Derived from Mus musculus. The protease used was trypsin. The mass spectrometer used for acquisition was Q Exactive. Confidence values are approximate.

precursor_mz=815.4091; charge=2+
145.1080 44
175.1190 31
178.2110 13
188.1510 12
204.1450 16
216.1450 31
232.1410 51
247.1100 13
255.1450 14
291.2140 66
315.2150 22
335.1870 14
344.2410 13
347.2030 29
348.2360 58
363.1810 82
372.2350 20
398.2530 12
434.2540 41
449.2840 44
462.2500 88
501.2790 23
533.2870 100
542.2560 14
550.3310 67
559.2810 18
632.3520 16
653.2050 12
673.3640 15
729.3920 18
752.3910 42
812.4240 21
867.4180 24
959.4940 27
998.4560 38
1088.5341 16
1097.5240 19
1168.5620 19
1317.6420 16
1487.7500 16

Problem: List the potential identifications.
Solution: (itraq4)-SMVAVMDSDTTGK(itraq4), 99%

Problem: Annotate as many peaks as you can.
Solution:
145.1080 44 tag ion
175.1190 31 unassigned
178.2110 13 unassigned
188.1510 12 unassigned
204.1450 16 a(1)
216.1450 31 unassigned
232.1410 51 b(1)
247.1100 13 unassigned
255.1450 14 unassigned
291.2140 66 y(1)
315.2150 22 unassigned
335.1870 14 a(2)
344.2410 13 unassigned
347.2030 29 unassigned
348.2360 58 y(2)
363.1810 82 b(2)
372.2350 20 unassigned
398.2530 12 unassigned
434.2540 41 a(3)
449.2840 44 y(3)
462.2500 88 b(3)
501.2790 23 unassigned
533.2870 100 b(4)
542.2560 14 unassigned
550.3310 67 y(4)
559.2810 18 unassigned
632.3520 16 b(5)
653.2050 12 unassigned
673.3640 15 unassigned
729.3920 18 unassigned
752.3910 42 y(6)
812.4240 21 unassigned
867.4180 24 y(7)
959.4940 27 unassigned
998.4560 38 y(8)
1088.5341 16 unassigned
1097.5240 19 y(9)
1168.5620 19 y(10)
1317.6420 16 unassigned
1487.7500 16 unassigned

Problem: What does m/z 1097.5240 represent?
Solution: The m/z 1097.5240 peak is y(9), meaning the last 9 residues (VMDSDTTGK), charge 1+.